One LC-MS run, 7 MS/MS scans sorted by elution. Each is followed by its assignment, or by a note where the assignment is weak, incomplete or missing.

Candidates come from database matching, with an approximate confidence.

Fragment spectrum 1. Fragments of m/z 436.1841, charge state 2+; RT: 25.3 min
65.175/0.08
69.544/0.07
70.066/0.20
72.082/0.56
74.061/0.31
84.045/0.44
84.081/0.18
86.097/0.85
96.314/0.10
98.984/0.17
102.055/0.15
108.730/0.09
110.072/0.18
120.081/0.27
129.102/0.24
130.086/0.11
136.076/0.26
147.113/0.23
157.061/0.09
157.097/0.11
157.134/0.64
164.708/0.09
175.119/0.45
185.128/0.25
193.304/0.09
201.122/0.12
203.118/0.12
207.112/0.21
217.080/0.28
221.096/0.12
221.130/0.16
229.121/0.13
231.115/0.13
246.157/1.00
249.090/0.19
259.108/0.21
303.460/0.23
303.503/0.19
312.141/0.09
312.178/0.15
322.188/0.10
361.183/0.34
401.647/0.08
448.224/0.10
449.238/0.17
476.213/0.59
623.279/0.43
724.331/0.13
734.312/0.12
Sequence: M(ox)TFDDAR
Estimated confidence: 0.99
Elemental formula: C35H54N10O14S
Share of listed intensity explained: 34%
Observed mass: 870.354 Da
Order taken from the database: none
Peak assignments: 74.061 = immonium T; 120.081 = immonium F; 175.119 = y1; 221.096 = a2; 246.157 = y2; 249.090 = b2; 312.141 = y5²⁺; 361.183 = y3; 476.213 = y4; 623.279 = y5; 724.331 = y6

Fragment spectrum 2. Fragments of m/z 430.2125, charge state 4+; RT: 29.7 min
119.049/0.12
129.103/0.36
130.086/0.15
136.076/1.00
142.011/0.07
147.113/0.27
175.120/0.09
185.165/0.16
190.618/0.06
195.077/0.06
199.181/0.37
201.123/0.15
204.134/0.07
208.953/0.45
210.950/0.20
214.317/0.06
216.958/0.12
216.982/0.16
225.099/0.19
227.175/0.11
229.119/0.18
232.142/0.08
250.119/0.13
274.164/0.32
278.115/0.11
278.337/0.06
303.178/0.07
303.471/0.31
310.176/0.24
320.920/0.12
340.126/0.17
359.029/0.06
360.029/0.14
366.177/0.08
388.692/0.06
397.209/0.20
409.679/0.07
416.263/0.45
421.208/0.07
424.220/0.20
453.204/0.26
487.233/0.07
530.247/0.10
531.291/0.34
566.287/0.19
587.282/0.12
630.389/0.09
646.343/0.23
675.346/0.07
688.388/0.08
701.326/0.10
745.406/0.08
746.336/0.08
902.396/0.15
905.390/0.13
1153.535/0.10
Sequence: LISHDIHSNNYNYK
Estimated confidence: 0.99
Elemental formula: C76H112N22O24
Share of listed intensity explained: 36%
Observed mass: 1716.821 Da
Order taken from the database: S3-H7, S8-N9
Peak assignments: 129.103 = y1-H2O; 130.086 = y1-NH3; 136.076 = immonium Y; 147.113 = y1; 199.181 = a2; 227.175 = b2; 310.176 = y2; 340.126 = SHD internal; 366.177 = HDI internal; 424.220 = y3; 587.282 = y4; 701.326 = y5; 746.336 = y12²⁺; 902.396 = y7

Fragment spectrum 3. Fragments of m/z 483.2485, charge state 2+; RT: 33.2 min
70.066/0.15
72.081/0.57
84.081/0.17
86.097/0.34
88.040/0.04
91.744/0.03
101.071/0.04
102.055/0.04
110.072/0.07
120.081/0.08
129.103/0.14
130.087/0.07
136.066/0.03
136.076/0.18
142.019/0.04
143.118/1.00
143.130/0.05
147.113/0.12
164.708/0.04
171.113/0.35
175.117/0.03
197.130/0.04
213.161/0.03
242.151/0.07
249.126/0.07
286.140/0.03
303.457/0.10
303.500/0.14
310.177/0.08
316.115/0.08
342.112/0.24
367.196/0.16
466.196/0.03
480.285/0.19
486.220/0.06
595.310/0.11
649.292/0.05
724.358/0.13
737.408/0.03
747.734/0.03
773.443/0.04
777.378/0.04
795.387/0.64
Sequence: AVAEDLGYK
Estimated confidence: 0.90
Elemental formula: C43H68N10O15
Share of listed intensity explained: 77%
Observed mass: 964.482 Da
Order taken from the database: A1-V2
Peak assignments: 72.081 = immonium V; 84.081 = immonium K-NH3; 86.097 = immonium L/I; 88.040 = immonium D; 102.055 = immonium E; 129.103 = y1-H2O; 130.087 = y1-NH3; 136.076 = immonium Y; 143.118 = a2; 147.113 = y1; 171.113 = b2; 242.151 = b3; 286.140 = DLG internal; 310.177 = y2; 316.115 = AED internal; 367.196 = y3; 480.285 = y4; 486.220 = b5; 595.310 = y5; 724.358 = y6; 777.378 = y7-H2O; 795.387 = y7

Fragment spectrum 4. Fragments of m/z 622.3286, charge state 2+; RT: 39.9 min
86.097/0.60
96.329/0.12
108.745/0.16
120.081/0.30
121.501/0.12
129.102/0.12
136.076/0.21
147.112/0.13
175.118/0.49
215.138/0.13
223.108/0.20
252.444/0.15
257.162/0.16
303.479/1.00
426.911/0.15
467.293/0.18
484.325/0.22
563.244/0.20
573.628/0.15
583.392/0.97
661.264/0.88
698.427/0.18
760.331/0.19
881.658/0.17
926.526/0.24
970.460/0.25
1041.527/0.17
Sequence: C[+58.0055]REVDVPLVR
Estimated confidence: 0.90
Observed mass: 1242.643 Da
Peak assignments: 86.097 = immonium L/I; 175.118 = y1; 257.162 = y2-NH3; 467.293 = y4-NH3; 484.325 = y4; 583.392 = y5; 661.264 = b5; 698.427 = y6; 760.331 = b6; 926.526 = y8; 970.460 = b8

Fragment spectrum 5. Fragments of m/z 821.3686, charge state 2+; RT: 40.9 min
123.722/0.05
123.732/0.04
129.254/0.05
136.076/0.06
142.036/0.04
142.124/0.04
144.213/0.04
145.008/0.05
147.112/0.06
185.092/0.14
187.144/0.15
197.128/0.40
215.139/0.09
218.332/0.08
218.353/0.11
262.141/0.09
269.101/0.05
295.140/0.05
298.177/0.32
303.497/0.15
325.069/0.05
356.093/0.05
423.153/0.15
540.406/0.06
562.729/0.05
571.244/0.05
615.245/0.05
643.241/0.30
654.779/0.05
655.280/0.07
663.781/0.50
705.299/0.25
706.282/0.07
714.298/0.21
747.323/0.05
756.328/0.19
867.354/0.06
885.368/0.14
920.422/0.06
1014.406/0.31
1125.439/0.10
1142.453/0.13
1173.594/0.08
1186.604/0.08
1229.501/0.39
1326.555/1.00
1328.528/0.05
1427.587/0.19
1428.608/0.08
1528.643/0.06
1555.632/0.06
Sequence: ITTPSQEELGYC[+58.0055]DK
Estimated confidence: 0.90
Observed mass: 1640.723 Da
Peak assignments: 136.076 = immonium Y; 147.112 = y1; 185.092 = PS internal; 187.144 = a2; 197.128 = b2-H2O; 215.139 = b2; 262.141 = y2; 298.177 = b3-H2O; 423.153 = y3; 562.729 = y9-H2O²⁺; 615.245 = y10²⁺; 643.241 = y5; 654.779 = y11-H2O²⁺; 655.280 = y11-H2O²⁺ iso1; 663.781 = y11²⁺; 705.299 = y12-H2O²⁺; 714.298 = y12²⁺; 756.328 = y6; 867.354 = y7-H2O; 885.368 = y7; 1014.406 = y8; 1125.439 = y9-NH3; 1142.453 = y9; 1229.501 = y10; 1326.555 = y11; 1427.587 = y12; 1528.643 = y13

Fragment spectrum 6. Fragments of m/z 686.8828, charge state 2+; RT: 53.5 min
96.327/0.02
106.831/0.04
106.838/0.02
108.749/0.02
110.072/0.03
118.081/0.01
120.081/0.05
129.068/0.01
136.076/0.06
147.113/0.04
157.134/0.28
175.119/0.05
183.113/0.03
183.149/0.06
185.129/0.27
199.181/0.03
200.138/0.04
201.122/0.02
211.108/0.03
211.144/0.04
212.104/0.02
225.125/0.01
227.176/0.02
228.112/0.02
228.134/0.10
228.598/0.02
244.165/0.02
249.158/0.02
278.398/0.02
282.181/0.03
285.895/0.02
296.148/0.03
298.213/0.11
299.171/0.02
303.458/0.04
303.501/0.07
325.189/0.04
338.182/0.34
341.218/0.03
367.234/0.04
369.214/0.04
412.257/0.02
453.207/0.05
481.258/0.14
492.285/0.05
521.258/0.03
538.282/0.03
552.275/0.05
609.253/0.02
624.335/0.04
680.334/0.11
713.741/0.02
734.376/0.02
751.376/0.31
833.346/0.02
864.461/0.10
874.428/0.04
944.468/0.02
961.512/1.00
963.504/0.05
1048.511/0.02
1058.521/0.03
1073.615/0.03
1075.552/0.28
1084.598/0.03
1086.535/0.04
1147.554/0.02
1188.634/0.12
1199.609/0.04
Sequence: ILANFDLVQSPR
Estimated confidence: 0.75
Lower-ranked matches: something else (prob. 0.25)
Observed mass: 1371.751 Da
Peak assignments: 120.081 = immonium F; 175.119 = y1; 199.181 = a2; 227.176 = b2; 298.213 = b3; 299.171 = LAN internal; 341.218 = LVQ internal; 412.257 = b4; 481.258 = y8²⁺; 538.282 = y9²⁺; 961.512 = y8; 1058.521 = y9-NH3; 1075.552 = y9

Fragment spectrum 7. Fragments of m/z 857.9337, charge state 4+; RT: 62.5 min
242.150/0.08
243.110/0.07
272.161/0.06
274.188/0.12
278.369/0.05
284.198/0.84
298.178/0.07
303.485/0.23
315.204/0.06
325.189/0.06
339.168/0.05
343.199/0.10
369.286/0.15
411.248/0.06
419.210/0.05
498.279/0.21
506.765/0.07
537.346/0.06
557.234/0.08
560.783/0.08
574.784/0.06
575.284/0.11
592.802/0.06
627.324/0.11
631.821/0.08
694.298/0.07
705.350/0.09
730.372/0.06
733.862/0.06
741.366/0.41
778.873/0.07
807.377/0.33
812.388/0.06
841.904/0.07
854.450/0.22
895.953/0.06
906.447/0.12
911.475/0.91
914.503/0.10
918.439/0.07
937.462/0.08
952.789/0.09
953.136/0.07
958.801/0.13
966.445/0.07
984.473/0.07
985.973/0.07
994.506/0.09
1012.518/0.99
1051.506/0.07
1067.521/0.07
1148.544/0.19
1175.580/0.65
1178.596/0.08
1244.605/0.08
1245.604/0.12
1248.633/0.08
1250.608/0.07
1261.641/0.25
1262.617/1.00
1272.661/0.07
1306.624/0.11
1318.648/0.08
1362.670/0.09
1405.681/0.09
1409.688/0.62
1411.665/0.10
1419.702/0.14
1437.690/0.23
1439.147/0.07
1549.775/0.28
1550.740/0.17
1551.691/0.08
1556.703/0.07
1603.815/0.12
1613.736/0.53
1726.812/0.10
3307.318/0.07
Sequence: LVALGTPGTWDHIVNQIGM(ox)FSYTGLNESHVR
Estimated confidence: 0.99
Elemental formula: C153H234N42O46S
Share of listed intensity explained: 68%
Observed mass: 3427.706 Da
Order taken from the database: L1-A3, L4-T6, P7-H12, I13-Q16, V30-R31
Peak assignments: 242.150 = QI internal; 243.110 = NQ internal; 272.161 = LGT internal; 274.188 = y2; 284.198 = b3; 343.199 = ALGT internal; 411.248 = y3; 419.210 = y7-NH3²⁺; 498.279 = y4; 506.765 = y9²⁺; 537.346 = b6-H2O; 557.234 = PGTWD internal; 627.324 = y5; 631.821 = y11²⁺; 694.298 = PGTWDH internal; 705.350 = y12²⁺; 741.366 = y6; 778.873 = y13²⁺; 807.377 = y14²⁺; 854.450 = y7; 911.475 = y8; 958.801 = y25³⁺; 994.506 = y9-H2O; 1012.518 = y9; 1175.580 = y10; 1244.605 = y11-H2O; 1245.604 = y11-NH3; 1248.633 = b12; 1250.608 = b23-H2O²⁺; 1262.617 = y11; 1409.688 = y12; 1437.690 = y25²⁺; 1556.703 = y13; 1613.736 = y14; 1726.812 = y15

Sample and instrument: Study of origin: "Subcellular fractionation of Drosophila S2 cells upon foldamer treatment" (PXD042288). Species of origin: Drosophila melanogaster. Proteolytic enzyme: trypsin. Data were collected with HCD fragmentation on Q Exactive HF.